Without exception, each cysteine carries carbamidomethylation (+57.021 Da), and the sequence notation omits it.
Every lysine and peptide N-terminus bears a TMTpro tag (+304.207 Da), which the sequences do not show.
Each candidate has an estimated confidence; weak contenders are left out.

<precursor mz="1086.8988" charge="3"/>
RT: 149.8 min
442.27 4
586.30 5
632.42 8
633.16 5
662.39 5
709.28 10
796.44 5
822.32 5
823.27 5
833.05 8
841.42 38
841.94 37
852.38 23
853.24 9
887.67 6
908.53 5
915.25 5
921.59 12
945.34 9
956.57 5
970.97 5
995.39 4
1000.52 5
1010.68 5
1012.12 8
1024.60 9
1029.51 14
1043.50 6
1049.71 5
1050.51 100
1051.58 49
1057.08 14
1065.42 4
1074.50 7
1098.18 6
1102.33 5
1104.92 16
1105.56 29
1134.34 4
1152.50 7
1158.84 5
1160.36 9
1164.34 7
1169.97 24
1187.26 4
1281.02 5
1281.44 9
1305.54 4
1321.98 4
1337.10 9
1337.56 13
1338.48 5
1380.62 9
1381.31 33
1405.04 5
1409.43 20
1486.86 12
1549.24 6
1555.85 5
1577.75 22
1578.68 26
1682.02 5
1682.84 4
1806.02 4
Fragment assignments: y5 = 442.27, y7 = 586.30, y11 = 1065.42, y12 = 1152.50, y17 = 1577.75, b4 = 709.28, b5 = 822.32, b6 = 921.59, b7 = 1050.51, b13 = 1682.02, b13^2 = 841.42, b23^2 = 1337.56, b24^2 = 1380.62, b25^2 = 1409.43, y12-18 = 1134.34, y14-17 = 1305.54, b7+i = 1051.58, y17+i = 1578.68, b13+i = 1682.84
Interpretation: FSAVLVEPPPLNLPSAGLSSQELSGPGDGP with a sodium ion in place of a proton (+21.982 Da); the site is not settled
Certainty: 0.40
Alternative assignments: something else (prob. 0.60)
Measured neutral mass: 3257.675 Da

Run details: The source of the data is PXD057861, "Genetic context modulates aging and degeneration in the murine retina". Sample origin: Mus musculus. Conditions of this sample: material: retina; mixed conditions: nine mouse strains at 4, 12 and 18 months, both sexes, plus pooled carrier channel. Digest: trypsin. Instrument and fragmentation method: Orbitrap Eclipse, CID. Fragment tolerance: 0.5 m/z.